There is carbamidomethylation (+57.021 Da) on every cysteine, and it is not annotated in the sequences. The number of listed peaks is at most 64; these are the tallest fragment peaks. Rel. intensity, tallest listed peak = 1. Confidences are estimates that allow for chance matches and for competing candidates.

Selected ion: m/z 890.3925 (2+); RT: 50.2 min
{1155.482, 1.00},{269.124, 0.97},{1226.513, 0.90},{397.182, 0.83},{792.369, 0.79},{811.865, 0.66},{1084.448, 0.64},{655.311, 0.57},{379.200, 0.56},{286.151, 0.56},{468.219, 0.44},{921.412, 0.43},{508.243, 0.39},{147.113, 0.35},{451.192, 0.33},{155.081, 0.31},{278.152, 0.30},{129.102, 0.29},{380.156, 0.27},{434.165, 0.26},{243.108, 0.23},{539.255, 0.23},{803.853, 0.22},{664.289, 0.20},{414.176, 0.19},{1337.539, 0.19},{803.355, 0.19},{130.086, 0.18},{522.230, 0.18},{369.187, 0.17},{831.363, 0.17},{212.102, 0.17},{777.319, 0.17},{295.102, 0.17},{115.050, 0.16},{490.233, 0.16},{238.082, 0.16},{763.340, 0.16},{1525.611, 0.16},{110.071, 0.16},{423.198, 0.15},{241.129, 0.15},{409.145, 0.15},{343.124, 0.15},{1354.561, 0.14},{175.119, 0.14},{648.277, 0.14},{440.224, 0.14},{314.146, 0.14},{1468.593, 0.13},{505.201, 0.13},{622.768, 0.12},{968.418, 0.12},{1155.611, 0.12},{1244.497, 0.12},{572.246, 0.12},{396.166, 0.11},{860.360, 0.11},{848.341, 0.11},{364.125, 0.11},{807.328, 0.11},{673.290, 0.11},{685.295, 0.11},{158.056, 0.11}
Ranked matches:
* (+43.01)-NPGNQAAYEHFETMK, confident
Mass error: +1.2 ppm
Bonds covered: 9 of 14
Protein: Vinculin (VCL, P18206)
Location: 685-699
Order not fixed by the main ion series: G3-Y8
Explained peaks: immonium H = 110.071, y1-H2O = 129.102, y1-NH3 = 130.086, y1 = 147.113, b1 = 158.056, b2-NH3 = 238.082, internal PGN = 269.124, y2 = 278.152, b3-NH3 = 295.102, internal NQA = 314.146, y3 = 379.200, internal EHF-H2O = 396.166, internal PGNQ = 397.182, b4-NH3 = 409.145, internal EHF = 414.176, internal PGNQA = 468.219, y4-H2O = 490.233, y4 = 508.243, internal PGNQAA = 539.255, y5 = 655.311, y13(2+) = 763.340, y6 = 792.369, y14-NH3(2+) = 803.355, y14-NH3(2+) M+1 = 803.853, y14(2+) = 811.865, y7 = 921.412

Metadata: This sample is of Homo sapiens origin. Experimental condition: clinical group: histologically normal; time: adult; material: CD8+ T cells; extract: basic reversed-phase peptide fractionation; method: basic reversed-phase fractionation, LTQ Orbitrap Elite; fraction: 26. The digesting enzyme was trypsin. The method of fragmentation was HCD.